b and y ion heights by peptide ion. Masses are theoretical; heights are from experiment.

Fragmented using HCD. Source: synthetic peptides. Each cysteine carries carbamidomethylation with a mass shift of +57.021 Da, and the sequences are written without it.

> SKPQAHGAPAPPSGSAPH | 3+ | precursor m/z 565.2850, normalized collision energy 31
mz = 156.077, intensity = 7, ann = y1
mz = 216.134, intensity = 10, ann = b2
mz = 253.130, intensity = 21, ann = y2
mz = 324.167, intensity = 2, ann = y3
mz = 326.656, intensity = 12, ann = y7²⁺
mz = 353.685, intensity = 3, ann = b7²⁺
mz = 375.182, intensity = 100, ann = y8²⁺
mz = 389.204, intensity = 12, ann = b8²⁺
mz = 437.730, intensity = 5, ann = b9²⁺
mz = 468.220, intensity = 3, ann = y5
mz = 473.249, intensity = 13, ann = b10²⁺
mz = 521.775, intensity = 4, ann = b11²⁺
mz = 555.252, intensity = 5, ann = y6
mz = 649.342, intensity = 2, ann = b6
mz = 652.305, intensity = 21, ann = y7
mz = 739.860, intensity = 11, ann = y16²⁺
mz = 749.358, intensity = 17, ann = y8
mz = 777.400, intensity = 10, ann = b8
mz = 820.395, intensity = 1, ann = y9
mz = 917.448, intensity = 5, ann = y10
mz = 945.490, intensity = 15, ann = b10

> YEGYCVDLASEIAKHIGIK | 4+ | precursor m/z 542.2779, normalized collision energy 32
mz = 147.113, intensity = 15, ann = y1
mz = 260.197, intensity = 5, ann = y2
mz = 293.113, intensity = 32, ann = b2
mz = 317.218, intensity = 20, ann = y3
mz = 350.135, intensity = 30, ann = b3
mz = 365.889, intensity = 2, ann = y10³⁺
mz = 383.750, intensity = 3, ann = y7²⁺
mz = 389.568, intensity = 1, ann = y11³⁺
mz = 427.263, intensity = 2, ann = y12³⁺
mz = 430.302, intensity = 15, ann = y4
mz = 440.292, intensity = 12, ann = y8²⁺
mz = 504.814, intensity = 7, ann = y9²⁺
mz = 513.198, intensity = 21, ann = b4
mz = 548.330, intensity = 60, ann = y10²⁺
mz = 551.971, intensity = 2, ann = y15³⁺
mz = 567.361, intensity = 24, ann = y5
mz = 583.848, intensity = 100, ann = y11²⁺
mz = 640.390, intensity = 55, ann = y12²⁺
mz = 673.229, intensity = 31, ann = b5
mz = 695.456, intensity = 14, ann = y6
mz = 697.904, intensity = 86, ann = y13²⁺
mz = 747.438, intensity = 17, ann = y14²⁺
mz = 766.493, intensity = 32, ann = y7
mz = 772.297, intensity = 4, ann = b6
mz = 827.453, intensity = 7, ann = y15²⁺
mz = 879.577, intensity = 14, ann = y8
mz = 887.324, intensity = 16, ann = b7
mz = 1008.620, intensity = 5, ann = y9
mz = 1095.652, intensity = 11, ann = y10
mz = 1166.689, intensity = 5, ann = y11

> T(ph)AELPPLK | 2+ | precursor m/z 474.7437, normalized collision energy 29
mz = 147.113, intensity = 32, ann = y1
mz = 357.250, intensity = 14, ann = y3
mz = 384.237, intensity = 5, ann = y7²⁺
mz = 454.302, intensity = 100, ann = y4
mz = 567.386, intensity = 55, ann = y5
mz = 696.429, intensity = 37, ann = y6
mz = 767.466, intensity = 54, ann = y7

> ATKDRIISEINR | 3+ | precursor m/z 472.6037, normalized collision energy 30
mz = 173.092, intensity = 10, ann = b2
mz = 175.119, intensity = 4, ann = y1
mz = 286.661, intensity = 5, ann = b5²⁺
mz = 289.162, intensity = 4, ann = y2
mz = 343.203, intensity = 7, ann = b6²⁺
mz = 399.745, intensity = 4, ann = b7²⁺
mz = 402.246, intensity = 11, ann = y3
mz = 443.261, intensity = 7, ann = b8²⁺
mz = 500.799, intensity = 12, ann = y8²⁺
mz = 507.783, intensity = 2, ann = b9²⁺
mz = 531.289, intensity = 8, ann = y4
mz = 558.312, intensity = 45, ann = y9²⁺
mz = 572.315, intensity = 3, ann = b5
mz = 618.321, intensity = 36, ann = y5
mz = 622.359, intensity = 100, ann = y10²⁺
mz = 672.883, intensity = 29, ann = y11²⁺
mz = 685.399, intensity = 4, ann = b6
mz = 731.405, intensity = 5, ann = y6
mz = 844.489, intensity = 2, ann = y7

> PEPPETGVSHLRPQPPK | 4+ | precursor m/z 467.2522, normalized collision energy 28
mz = 147.113, intensity = 11, ann = y1
mz = 171.113, intensity = 2, ann = y3²⁺
mz = 227.103, intensity = 26, ann = b2
mz = 244.166, intensity = 3, ann = y2
mz = 324.155, intensity = 9, ann = b3
mz = 324.863, intensity = 2, ann = y8³⁺
mz = 341.218, intensity = 10, ann = y3
mz = 353.873, intensity = 3, ann = y9³⁺
mz = 386.896, intensity = 2, ann = y10³⁺
mz = 405.903, intensity = 2, ann = y11³⁺
mz = 418.261, intensity = 3, ann = y7²⁺
mz = 421.208, intensity = 5, ann = b4
mz = 434.226, intensity = 5, ann = b12³⁺
mz = 439.586, intensity = 1, ann = y12³⁺
mz = 486.791, intensity = 6, ann = y8²⁺
mz = 514.951, intensity = 21, ann = y14³⁺
mz = 530.307, intensity = 18, ann = y9²⁺
mz = 547.302, intensity = 100, ann = y15³⁺
mz = 566.330, intensity = 2, ann = y5
mz = 579.841, intensity = 7, ann = y10²⁺
mz = 590.316, intensity = 1, ann = y16³⁺
mz = 608.352, intensity = 19, ann = y11²⁺
mz = 658.875, intensity = 18, ann = y12²⁺
mz = 708.320, intensity = 5, ann = b7
mz = 723.397, intensity = 4, ann = y13²⁺
mz = 771.923, intensity = 18, ann = y14²⁺

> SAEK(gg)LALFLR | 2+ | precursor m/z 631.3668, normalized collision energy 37
mz = 159.076, intensity = 18, ann = b2
mz = 175.119, intensity = 18, ann = y1
mz = 288.119, intensity = 4, ann = b3
mz = 288.203, intensity = 10, ann = y2
mz = 435.271, intensity = 26, ann = y3
mz = 487.811, intensity = 3, ann = y7²⁺
mz = 530.257, intensity = 4, ann = b4
mz = 548.355, intensity = 29, ann = y4
mz = 587.851, intensity = 1, ann = y9²⁺
mz = 619.393, intensity = 83, ann = y5
mz = 643.341, intensity = 3, ann = b5
mz = 732.477, intensity = 100, ann = y6
mz = 974.615, intensity = 28, ann = y7
mz = 1103.657, intensity = 16, ann = y8

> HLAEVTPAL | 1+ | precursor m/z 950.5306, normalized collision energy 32
mz = 203.139, intensity = 2, ann = y2
mz = 251.150, intensity = 100, ann = b2
mz = 300.192, intensity = 30, ann = y3
mz = 322.187, intensity = 28, ann = b3
mz = 451.230, intensity = 78, ann = b4
mz = 550.298, intensity = 70, ann = b5
mz = 651.346, intensity = 59, ann = b6
mz = 700.388, intensity = 1, ann = y7
mz = 748.399, intensity = 4, ann = b7
mz = 819.436, intensity = 8, ann = b8

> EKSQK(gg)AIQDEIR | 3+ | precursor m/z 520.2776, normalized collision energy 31
mz = 175.119, intensity = 11, ann = y1
mz = 258.145, intensity = 3, ann = b2
mz = 288.203, intensity = 8, ann = y2
mz = 330.669, intensity = 6, ann = y5²⁺
mz = 387.211, intensity = 3, ann = y6²⁺
mz = 393.709, intensity = 4, ann = b6²⁺
mz = 417.246, intensity = 15, ann = y3
mz = 450.251, intensity = 3, ann = b7²⁺
mz = 473.235, intensity = 4, ann = b4
mz = 514.280, intensity = 6, ann = b8²⁺
mz = 532.273, intensity = 55, ann = y4
mz = 543.799, intensity = 5, ann = y8²⁺
mz = 651.344, intensity = 6, ann = y10²⁺
mz = 660.331, intensity = 100, ann = y5
mz = 715.373, intensity = 6, ann = b5
mz = 773.415, intensity = 36, ann = y6
mz = 786.410, intensity = 17, ann = b6
mz = 844.452, intensity = 19, ann = y7
mz = 899.495, intensity = 5, ann = b7
mz = 1086.590, intensity = 1, ann = y8

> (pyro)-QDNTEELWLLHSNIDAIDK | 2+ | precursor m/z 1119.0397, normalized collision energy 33
mz = 147.113, intensity = 28, ann = y1
mz = 227.066, intensity = 4, ann = b2
mz = 262.140, intensity = 75, ann = y2
mz = 341.109, intensity = 16, ann = b3
mz = 375.224, intensity = 20, ann = y3
mz = 442.157, intensity = 66, ann = b4
mz = 446.261, intensity = 35, ann = y4
mz = 506.757, intensity = 3, ann = y9²⁺
mz = 561.288, intensity = 21, ann = y5
mz = 563.299, intensity = 3, ann = y10²⁺
mz = 571.199, intensity = 60, ann = b5
mz = 674.372, intensity = 7, ann = y6
mz = 700.242, intensity = 100, ann = b6
mz = 712.880, intensity = 10, ann = y12²⁺
mz = 769.422, intensity = 7, ann = y13²⁺
mz = 788.415, intensity = 14, ann = y7
mz = 813.326, intensity = 55, ann = b7
mz = 833.944, intensity = 4, ann = y14²⁺
mz = 875.447, intensity = 41, ann = y8
mz = 999.405, intensity = 32, ann = b8
mz = 1012.506, intensity = 58, ann = y9
mz = 1112.490, intensity = 9, ann = b9
mz = 1125.590, intensity = 43, ann = y10
mz = 1238.674, intensity = 33, ann = y11
mz = 1362.632, intensity = 6, ann = b11
mz = 1424.753, intensity = 25, ann = y12
mz = 1449.664, intensity = 4, ann = b12
mz = 1537.837, intensity = 10, ann = y13
mz = 1563.707, intensity = 6, ann = b13
mz = 1666.880, intensity = 5, ann = y14
mz = 1676.792, intensity = 4, ann = b14
mz = 1791.818, intensity = 7, ann = b15
mz = 1862.856, intensity = 4, ann = b16